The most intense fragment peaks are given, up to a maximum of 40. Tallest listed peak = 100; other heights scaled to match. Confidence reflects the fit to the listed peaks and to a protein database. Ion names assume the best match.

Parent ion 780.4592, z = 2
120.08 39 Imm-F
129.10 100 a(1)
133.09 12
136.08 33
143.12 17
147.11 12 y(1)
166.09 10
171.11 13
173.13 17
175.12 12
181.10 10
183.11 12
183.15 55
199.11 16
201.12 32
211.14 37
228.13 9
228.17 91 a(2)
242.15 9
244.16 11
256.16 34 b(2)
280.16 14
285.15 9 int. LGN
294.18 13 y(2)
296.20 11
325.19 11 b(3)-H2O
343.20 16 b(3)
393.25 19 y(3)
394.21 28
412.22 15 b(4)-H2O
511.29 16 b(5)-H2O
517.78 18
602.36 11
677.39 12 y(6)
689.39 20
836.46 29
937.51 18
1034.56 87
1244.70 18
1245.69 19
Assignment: [Carbamidomethyl]-VVSSVLQLGNIVFK, 40%; another sequence or form, 60%

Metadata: The protease used was trypsin. MS/MS fragmentation: HCD.